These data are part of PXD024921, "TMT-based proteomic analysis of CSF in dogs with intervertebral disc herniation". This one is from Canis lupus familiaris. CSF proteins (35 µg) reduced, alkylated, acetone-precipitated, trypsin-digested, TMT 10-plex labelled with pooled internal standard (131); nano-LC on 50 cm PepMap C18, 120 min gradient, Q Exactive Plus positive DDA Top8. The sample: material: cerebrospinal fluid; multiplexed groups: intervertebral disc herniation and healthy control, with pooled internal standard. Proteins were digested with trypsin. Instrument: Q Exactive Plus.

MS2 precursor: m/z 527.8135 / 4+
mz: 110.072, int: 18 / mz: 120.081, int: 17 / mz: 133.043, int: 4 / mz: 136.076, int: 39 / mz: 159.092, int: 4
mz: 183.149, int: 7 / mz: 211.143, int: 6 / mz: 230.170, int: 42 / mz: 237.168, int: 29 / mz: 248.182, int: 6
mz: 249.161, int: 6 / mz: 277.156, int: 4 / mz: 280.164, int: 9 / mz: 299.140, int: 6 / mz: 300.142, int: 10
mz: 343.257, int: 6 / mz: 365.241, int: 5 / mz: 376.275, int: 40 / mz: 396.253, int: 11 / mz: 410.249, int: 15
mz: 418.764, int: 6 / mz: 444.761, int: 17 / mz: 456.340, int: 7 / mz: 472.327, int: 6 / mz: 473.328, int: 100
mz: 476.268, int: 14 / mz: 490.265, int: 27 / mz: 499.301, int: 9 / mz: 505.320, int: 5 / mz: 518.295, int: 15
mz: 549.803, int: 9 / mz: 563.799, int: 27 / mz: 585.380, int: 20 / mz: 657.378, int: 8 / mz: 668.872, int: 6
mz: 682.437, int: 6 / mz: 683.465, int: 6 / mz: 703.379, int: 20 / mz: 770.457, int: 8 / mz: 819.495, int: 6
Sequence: (+229.16)-LIEPHC(+57.02)FPLSLVPK(+229.16) (firm)
Modified residues: a TMT 6/10/11-plex tag on the N-terminus, carbamidomethylation on C6 and a TMT 6/10/11-plex tag on K14
Molecular formula: C94[13C]8H164N20[15N]2O23S
Bonds covered: 10 of 13
Residues whose order the peaks leave open: P8-L9, S10-V12
Matched peaks: 376.275 (y1); 473.328 (y2); 237.168 (y2++); 343.257 (b1); 456.340 (b2); 585.380 (b3); 682.437 (b4); 819.495 (b5); 410.249 (b5++); 490.265 (b6++); 563.799 (b7++); 668.872 (b9++); 703.379 (b10-H2O++); 183.149 (int. PL-CO); 211.143 (int. PL); 110.072 (Imm-H); 120.081 (Imm-F); 133.043 (Imm-C(cam)); 230.170 (cleaved tag)